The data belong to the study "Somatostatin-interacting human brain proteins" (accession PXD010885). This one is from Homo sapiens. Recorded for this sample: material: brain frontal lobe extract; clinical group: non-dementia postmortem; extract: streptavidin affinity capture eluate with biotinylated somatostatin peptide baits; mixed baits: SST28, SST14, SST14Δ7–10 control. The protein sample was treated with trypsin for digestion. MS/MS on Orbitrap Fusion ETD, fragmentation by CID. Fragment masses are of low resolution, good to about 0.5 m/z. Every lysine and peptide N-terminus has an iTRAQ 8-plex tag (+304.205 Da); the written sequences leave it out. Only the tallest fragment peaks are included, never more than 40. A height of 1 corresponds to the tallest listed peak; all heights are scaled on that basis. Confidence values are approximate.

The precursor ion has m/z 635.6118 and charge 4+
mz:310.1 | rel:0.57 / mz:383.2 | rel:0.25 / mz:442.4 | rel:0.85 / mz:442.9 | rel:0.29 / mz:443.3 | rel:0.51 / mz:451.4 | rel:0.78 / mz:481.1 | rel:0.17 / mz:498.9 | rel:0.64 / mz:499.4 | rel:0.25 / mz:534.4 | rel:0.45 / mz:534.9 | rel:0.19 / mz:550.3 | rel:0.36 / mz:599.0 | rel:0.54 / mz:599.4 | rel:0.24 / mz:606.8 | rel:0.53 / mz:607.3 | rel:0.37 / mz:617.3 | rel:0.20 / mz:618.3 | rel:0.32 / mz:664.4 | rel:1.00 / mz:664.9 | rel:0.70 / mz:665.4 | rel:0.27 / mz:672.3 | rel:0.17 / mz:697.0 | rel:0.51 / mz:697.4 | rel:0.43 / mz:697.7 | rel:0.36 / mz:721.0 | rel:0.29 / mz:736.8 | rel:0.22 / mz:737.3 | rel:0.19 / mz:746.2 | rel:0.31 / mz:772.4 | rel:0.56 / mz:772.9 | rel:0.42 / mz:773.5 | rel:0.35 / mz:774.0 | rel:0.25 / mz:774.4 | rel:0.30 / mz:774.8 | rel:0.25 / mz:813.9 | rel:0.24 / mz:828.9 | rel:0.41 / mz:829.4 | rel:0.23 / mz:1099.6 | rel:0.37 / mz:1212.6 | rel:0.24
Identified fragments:
y1+ +K: 451.4
y2++ +K: 442.4
y4++ +AI: 534.4
y5++ +E: 599.0
y6++ +M: 664.4
y7++ +I: 721.0
y7+++: 481.1
y9++ +DA: 813.9
b7+: 1099.6
b7++: 550.3
b8+ +I: 1212.6
b8++: 606.8
b9++ +M: 672.3
b10++ +E: 736.8
b11++ +A: 772.4
b12++ +I: 828.9
y3++ or y8-H2O+++: 498.9
Sequence: SYLNMDAIMEAIKK (confidence 0.99)
Mods: only the fixed ones
Chemical formula: C92[13C]21H191N26[15N]3O31S2
Mass error: -5.4 ppm
Intensity explained: 50%
Taxon: Homo sapiens
Precursor neutral mass: 2538.418 Da